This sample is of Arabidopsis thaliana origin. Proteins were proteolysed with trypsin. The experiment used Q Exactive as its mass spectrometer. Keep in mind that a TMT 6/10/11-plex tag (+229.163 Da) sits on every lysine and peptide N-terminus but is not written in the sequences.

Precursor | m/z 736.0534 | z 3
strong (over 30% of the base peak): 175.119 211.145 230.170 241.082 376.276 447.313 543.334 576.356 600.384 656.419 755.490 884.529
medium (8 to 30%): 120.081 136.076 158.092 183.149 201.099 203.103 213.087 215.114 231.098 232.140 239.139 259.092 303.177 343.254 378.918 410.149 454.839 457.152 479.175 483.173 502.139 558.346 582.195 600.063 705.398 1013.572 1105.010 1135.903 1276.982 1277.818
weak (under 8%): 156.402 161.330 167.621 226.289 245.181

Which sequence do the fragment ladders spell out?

The precursor ion (m/z 736.0534, charge 3+) has a neutral mass of 2205.138 Da.

y ladder, read from the C-terminal end, beginning with water plus a proton (19.018):
y1 376.276: +357.258 = K(+229.16)
y2 447.313: +71.037 = A
y3 576.356: +129.043 = E
y4 705.398: +129.042 = E
MH+ exceeds the last y ion by 1500.75, corresponding to residues not identified by this step

b series, read from the N-terminus, beginning at a proton (1.007):
b1 343.254: +342.247 = L/I with the terminal +229.16
b3 543.334: +200.080 = a gap (could be A + E, or C + P, in either order)
b4 656.419: +113.085 = L/I
b5 755.490: +99.071 = V
b6 884.529: +129.039 = E
b7 1013.572: +129.043 = E

Given the precursor mass, the b ion at 1013.572 and the y ion at 705.398 break bonds that are 488.18 apart: residues not identified by this step

From these steps alone: L<gap 200.080>LVEE<gap 488.18>EEAK. L = Leu or Ile.

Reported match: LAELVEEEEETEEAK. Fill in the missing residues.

200.080: AE, 200.080 by calculation
488.18: EEET, 488.175 by calculation
Peptide mass: 2205.131 Da (calculated).

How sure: very strong
Fragment matches: 203.103 internal ET-CO, 213.087 internal ET-H2O, 230.170 whole tag, 231.098 internal ET, 241.082 internal EE-H2O, 259.092 internal EE, 343.254 b1, 376.276 y1, 447.313 y2, 543.334 b3, 558.346 y3-H2O, 576.356 y3, 656.419 b4, 705.398 y4, 755.490 b5, 884.529 b6, 1013.572 b7